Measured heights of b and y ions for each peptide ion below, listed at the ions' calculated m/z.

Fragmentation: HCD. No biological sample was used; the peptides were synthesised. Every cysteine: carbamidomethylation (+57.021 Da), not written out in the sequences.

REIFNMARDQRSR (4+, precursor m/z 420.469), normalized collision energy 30
175.1190|2 y1, 262.1510|2 y2, 273.6590|100 y4++, 286.1510|2 b2, 399.2350|5 b3, 502.2528|2 b12+++, 508.2563|2 y12+++, 509.7662|3 b8++,
510.2618|2 y8++, 546.3035|2 b4, 567.2833|57 y9++, 660.3464|2 b5

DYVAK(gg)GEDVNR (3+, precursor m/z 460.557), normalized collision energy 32
175.1190|12 y1, 279.0975|24 b2, 289.1619|8 y2, 378.1660|5 b3, 388.2303|17 y3, 466.2332|24 y7++, 501.7518|18 y8++, 503.2572|26 y4,
551.2860|5 y9++, 632.2998|8 y5, 689.3213|100 y6, 691.3409|2 b5, 931.4592|15 y7, 1002.4963|5 y8

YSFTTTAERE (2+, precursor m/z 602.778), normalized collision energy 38
148.0604|6 y1, 251.1026|40 b2, 304.1616|28 y2, 398.1711|4 b3, 433.2041|15 y3, 499.2187|1 b4, 504.2412|36 y4, 605.2889|61 y5,
706.3366|93 y6, 772.3512|3 b7, 807.3843|100 y7, 954.4527|57 y8, 1041.4847|44 y9

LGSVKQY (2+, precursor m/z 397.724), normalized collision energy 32
171.1128|70 b2, 182.0812|78 y1, 258.1448|19 b3, 310.1397|45 y2, 438.2347|100 y3, 537.3031|15 y4, 613.3668|22 b6, 624.3351|32 y5,
681.3566|66 y6

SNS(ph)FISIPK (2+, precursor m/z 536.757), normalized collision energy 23
147.1128|6 y1, 202.0822|26 b2, 244.1656|100 y2, 357.2496|10 y3, 369.0806|4 b3, 444.2816|37 y4, 493.2414|8 y8++, 516.1490|5 b4,
557.3657|18 y5, 629.2331|8 b5, 704.4341|15 y6, 716.2651|2 b6, 829.3492|6 b7, 871.4325|25 y7

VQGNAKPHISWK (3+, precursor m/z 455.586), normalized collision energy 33
147.1128|35 y1, 228.1343|26 b2, 285.1557|4 b3, 333.1921|24 y2, 335.6872|3 y5++, 384.2136|14 y6++, 399.1987|4 b4, 420.2242|38 y3,
448.2610|10 y7++, 470.2358|1 b5, 483.7796|6 y8++, 533.3082|19 y4, 540.8011|7 y9++, 569.3118|73 y10++, 633.3411|18 y11++, 670.3671|11 y5,
767.4199|100 y6, 895.5148|7 y7, 966.5519|6 y8

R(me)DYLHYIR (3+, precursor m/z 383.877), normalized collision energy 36
175.1190|56 y1, 286.1510|100 b2, 288.2030|24 y2, 294.6663|18 y4++, 350.1823|3 b5++, 449.2143|59 b3, 451.2664|82 y3, 562.2984|37 b4,
588.3253|27 y4, 699.3573|2 b5